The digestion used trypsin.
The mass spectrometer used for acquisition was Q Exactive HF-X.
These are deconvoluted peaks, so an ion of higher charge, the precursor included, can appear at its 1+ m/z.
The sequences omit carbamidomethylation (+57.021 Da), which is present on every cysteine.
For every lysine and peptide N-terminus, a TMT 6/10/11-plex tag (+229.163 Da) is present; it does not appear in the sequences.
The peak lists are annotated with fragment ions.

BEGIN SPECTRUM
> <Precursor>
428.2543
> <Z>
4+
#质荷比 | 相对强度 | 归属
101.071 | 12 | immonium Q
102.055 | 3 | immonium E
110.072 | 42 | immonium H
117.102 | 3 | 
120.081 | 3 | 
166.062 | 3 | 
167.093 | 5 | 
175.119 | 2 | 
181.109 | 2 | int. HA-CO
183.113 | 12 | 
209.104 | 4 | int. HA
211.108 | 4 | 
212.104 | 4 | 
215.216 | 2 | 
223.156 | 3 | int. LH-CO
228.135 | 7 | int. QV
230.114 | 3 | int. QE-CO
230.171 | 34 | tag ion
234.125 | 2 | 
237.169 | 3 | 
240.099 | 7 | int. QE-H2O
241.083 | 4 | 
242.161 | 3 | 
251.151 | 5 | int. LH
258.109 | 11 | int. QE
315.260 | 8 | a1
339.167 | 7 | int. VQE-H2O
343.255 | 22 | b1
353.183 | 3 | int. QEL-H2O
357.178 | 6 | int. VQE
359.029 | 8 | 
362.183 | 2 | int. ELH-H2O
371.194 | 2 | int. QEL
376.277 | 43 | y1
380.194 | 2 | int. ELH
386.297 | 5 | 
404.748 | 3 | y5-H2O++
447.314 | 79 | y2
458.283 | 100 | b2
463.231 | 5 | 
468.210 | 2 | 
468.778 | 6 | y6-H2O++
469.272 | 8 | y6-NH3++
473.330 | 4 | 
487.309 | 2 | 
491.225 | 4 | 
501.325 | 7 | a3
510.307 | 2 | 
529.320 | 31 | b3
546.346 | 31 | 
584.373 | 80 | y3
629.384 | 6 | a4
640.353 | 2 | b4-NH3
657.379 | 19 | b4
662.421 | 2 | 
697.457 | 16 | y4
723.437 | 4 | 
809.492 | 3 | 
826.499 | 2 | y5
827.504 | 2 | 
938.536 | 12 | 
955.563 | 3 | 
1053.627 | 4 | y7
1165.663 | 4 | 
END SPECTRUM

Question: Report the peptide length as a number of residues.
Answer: It contains 11 residues.

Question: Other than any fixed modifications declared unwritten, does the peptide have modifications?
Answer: No modifications to list.

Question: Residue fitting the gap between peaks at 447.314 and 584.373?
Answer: Taking the difference yields 137.059, in agreement with histidine (H), residue mass 137.059.

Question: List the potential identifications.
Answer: LDAQVQELHAK (high, 99%)

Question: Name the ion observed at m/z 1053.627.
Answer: Assignment for m/z 1053.627: y7, i.e. the last 7 residues (VQELHAK), charge 1+.

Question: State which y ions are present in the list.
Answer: y1, y2, y3, y4, y5 and y7.

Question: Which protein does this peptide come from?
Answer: Myosin-10 (MYH10, P35580), residues 1257 to 1267.